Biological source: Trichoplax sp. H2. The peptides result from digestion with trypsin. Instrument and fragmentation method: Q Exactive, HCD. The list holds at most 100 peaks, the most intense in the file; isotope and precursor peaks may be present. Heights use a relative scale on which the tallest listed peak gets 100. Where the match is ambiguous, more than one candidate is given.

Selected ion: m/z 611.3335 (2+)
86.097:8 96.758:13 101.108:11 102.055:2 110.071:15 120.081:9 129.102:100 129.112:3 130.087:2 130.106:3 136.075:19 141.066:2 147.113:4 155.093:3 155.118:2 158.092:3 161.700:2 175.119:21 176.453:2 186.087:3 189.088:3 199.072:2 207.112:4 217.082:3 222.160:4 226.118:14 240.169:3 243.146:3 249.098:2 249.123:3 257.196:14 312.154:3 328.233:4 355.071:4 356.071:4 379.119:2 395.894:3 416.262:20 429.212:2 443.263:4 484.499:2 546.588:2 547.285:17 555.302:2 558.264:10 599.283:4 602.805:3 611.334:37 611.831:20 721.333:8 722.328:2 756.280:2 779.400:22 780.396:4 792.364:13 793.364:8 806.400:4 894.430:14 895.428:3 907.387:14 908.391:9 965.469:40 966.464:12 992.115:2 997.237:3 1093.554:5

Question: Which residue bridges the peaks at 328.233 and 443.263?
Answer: For a gap of 115.030, the match is aspartate (D), with residue mass 115.027.

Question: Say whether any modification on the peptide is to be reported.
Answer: No.

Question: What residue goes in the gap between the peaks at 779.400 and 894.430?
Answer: Observed difference: 115.030. Matching residue: aspartate (D). Residue mass: 115.027.

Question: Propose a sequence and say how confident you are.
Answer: KKADTFDIQR - 99%

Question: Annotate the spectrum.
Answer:
* 86.097 = L/I immonium
* 101.108 = a(1)
* 120.081 = F immonium
* 129.112 = R immonium
* 158.092 = y(1)-NH3
* 175.119 = y(1)
* 189.088 = internal DT-CO
* 199.072 = internal DT-H2O
* 217.082 = internal DT
* 240.169 = b(2)-NH3
* 249.123 = internal TF
* 257.196 = b(2)
* 328.233 = b(3)
* 416.262 = y(3)
* 443.263 = b(4)
* 547.285 = y(9)^2
* 611.334 = precursor^2
* 611.831 = precursor^2 iso1
* 779.400 = y(6)
* 780.396 = y(6) iso1
* 806.400 = b(7)
* 894.430 = y(7)
* 895.428 = y(7) iso1
* 965.469 = y(8)
* 966.464 = y(8) iso1
* 1093.554 = y(9)

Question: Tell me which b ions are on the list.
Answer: b2, b3, b4 and b7.

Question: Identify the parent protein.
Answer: Magnesium transporter protein 1 (TRIADDRAFT_33726, B3SD56, Trichoplax adhaerens), residues 114 to 123.

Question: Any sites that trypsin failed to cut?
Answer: 2, C-terminal to K1 and K2.